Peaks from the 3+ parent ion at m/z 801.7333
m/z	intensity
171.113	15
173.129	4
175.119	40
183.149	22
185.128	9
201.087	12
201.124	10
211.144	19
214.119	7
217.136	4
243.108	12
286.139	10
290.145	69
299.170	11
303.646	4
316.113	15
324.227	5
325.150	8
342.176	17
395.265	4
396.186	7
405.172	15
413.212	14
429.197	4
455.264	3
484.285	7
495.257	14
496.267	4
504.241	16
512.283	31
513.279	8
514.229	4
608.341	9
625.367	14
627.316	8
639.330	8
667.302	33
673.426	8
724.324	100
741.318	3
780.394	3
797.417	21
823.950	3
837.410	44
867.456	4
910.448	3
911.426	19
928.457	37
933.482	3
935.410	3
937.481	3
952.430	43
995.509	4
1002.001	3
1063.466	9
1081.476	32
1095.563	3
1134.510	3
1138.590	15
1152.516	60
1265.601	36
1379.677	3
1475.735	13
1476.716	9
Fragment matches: 171.113 b2+ | 175.119 y1+ | 183.149 int. PI-CO | 185.128 int. IA | 201.087 int. AE | 211.144 int. PI | 214.119 int. NV | 243.108 int. QN | 286.139 int. LGD | 290.145 y2+ | 299.170 b3+ | 316.113 int. AED | 324.227 int. PII | 325.150 y5-H2O++ | 342.176 int. VQN | 395.265 int. PIIA | 396.186 b4-NH3+ | 405.172 y3+ | 413.212 b4+ | 429.197 int. IAED | 455.264 int. QNVL | 484.285 a5+ | 495.257 b5-NH3+ | 504.241 y4+ | 512.283 b5+ | 608.341 b6-NH3+ | 625.367 b6+ | 639.330 int. PIIAED | 667.302 y5+ | 724.324 y6+ | 780.394 b8-NH3+ | 797.417 b8+ | 837.410 y7+ | 910.448 b9-H2O+ | 911.426 b9-NH3+ | 928.457 b9+ | 935.410 y8-NH3+ | 952.430 y8+ | 1063.466 y9-H2O+ | 1081.476 y9+ | 1134.510 y10-H2O+ | 1138.590 b11+ | 1152.516 y10+ | 1265.601 y11+ | 1475.735 y13+
Putative peptide: AVQNVLGDMPIIAEDLGYVDDR, probability 0.99
Modified residues: none; Error: -0.3 ppm; Intensity explained: 90%; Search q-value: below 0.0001; Protein's organism: Streptococcus mutans

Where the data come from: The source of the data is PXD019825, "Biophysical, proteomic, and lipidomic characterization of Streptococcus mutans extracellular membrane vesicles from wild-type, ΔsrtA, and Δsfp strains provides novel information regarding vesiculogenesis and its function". The sample was taken from Streptococcus mutans serotype C. Sample conditions: material: cytoplasmic membrane; medium: Terleckyj defined medium; genotype: sfp deletion. Digestion: trypsin. Data acquired on Q Exactive HF.